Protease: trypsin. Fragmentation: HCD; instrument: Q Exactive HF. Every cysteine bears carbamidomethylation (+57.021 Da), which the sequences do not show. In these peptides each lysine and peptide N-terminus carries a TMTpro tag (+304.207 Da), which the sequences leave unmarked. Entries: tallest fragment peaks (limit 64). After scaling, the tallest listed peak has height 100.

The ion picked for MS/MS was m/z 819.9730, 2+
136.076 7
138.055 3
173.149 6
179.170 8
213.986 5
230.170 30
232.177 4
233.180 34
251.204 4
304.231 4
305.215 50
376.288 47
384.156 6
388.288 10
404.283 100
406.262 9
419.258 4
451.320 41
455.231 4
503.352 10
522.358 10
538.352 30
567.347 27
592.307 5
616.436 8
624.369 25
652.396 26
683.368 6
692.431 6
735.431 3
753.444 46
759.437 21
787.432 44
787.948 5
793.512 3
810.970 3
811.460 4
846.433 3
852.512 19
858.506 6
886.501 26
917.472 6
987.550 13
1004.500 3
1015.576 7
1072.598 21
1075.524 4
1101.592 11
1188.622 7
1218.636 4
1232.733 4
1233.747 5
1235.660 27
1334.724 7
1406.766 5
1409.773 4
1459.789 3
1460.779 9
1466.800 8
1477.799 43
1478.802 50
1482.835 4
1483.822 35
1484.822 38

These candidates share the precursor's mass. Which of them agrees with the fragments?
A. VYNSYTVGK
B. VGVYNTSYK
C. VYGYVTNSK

Chosen: C (VYGYVTNSK). A count of matched b and y ions gives 6 for A, 4 for B and 16 for C.

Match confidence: 99%
Matched peaks: imm. Y at 136.08, tag ion at 305.22, a1+ at 376.29, internal YGY at 384.16, b1+ at 404.28, y1+ at 451.32, y2+ at 538.35, b2+ at 567.35, b3+ at 624.37, y3+ at 652.40, y4-H2O+ at 735.43, y4+ at 753.44, a4+ at 759.44, b4+ at 787.43, precursor-H2O++ at 810.97, precursor-NH3++ at 811.46, y5+ at 852.51, a5+ at 858.51, b5+ at 886.50, b6+ at 987.55, y6+ at 1015.58, y7+ at 1072.60, b7+ at 1101.59, b8+ at 1188.62, y8-NH3+ at 1218.64, y8+ at 1235.66
Looks chimeric with: NTYYASIAK, 2+, precursor 819.97. Ions: y2+ at 522.36, b3+ at 683.37, y5+ at 793.51, b4+ at 846.43, b5+ at 917.47, b6+ at 1004.50